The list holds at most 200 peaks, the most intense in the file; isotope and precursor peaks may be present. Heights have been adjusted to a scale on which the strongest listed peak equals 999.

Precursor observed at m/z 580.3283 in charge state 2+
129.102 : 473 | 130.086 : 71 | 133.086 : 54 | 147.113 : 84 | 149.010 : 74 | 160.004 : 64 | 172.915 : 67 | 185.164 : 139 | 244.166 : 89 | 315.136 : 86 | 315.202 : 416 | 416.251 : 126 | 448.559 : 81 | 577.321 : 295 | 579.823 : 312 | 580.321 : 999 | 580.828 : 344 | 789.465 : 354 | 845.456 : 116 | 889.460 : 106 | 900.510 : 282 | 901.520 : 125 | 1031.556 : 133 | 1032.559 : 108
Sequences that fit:
* KMGSGGLITPAK - 90%
Precursor mass error: -0.9 ppm
Share of listed intensity explained: 39%
Bonds covered: 5 of 11
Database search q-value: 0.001
Organism: Arabidopsis thaliana
Precursor neutral mass: 1158.642 Da
Assignments:
y1-H2O: 129.102
y1-NH3: 130.086
y1: 147.113
y3: 315.202
y4: 416.251
b9: 845.456
y10: 900.510
y10 isotope: 901.520
y11: 1031.556
y11 isotope: 1032.559

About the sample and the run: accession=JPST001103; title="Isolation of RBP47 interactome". In terms of species, the sample is from Arabidopsis thaliana. Sample conditions: material: leaf; extract: anti-GFP immunoprecipitate, on-bead tryptic digest. Proteolytic enzyme: trypsin. Measurements were performed with LTQ Orbitrap as the instrument.